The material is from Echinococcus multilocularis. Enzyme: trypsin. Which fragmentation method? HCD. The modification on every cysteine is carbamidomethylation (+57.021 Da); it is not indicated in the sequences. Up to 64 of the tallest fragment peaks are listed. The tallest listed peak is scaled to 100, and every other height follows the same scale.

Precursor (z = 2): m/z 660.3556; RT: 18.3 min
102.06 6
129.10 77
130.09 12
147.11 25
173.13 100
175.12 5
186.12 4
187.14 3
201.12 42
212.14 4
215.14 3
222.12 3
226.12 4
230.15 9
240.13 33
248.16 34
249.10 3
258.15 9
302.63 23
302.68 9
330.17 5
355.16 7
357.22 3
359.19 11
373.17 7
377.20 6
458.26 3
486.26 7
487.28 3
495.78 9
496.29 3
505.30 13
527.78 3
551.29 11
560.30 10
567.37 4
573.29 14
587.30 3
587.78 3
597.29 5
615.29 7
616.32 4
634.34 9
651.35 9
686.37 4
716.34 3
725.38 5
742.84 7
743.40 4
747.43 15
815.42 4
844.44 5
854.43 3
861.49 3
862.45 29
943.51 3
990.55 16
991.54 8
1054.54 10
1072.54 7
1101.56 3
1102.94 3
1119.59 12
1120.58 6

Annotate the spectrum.
102.06: imm. E
129.10: y1-H2O
130.09: y1-NH3
147.11: y1
173.13: a2
201.12: b2
230.15: y2-H2O
240.13: internal EK-H2O
248.16: y2
258.15: internal EK
330.17: b3
355.16: internal EKD-H2O
359.19: y3-H2O
373.17: internal EKD
377.20: y3
458.26: b4
486.26: internal LEKD
495.78: y8++
505.30: y4
527.78: b9-H2O++
551.29: y9-H2O++
560.30: y9++
573.29: b5
587.30: b10++
616.32: y5-H2O
634.34: y5
651.35: parent-H2O++
686.37: b6
747.43: y6
815.42: b7
844.44: y7-H2O
862.45: y7
943.51: b8
990.55: y8
1054.54: b9-H2O
1072.54: b9
1119.59: y9

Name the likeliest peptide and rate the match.
1. SLEKDIEKETK - 99%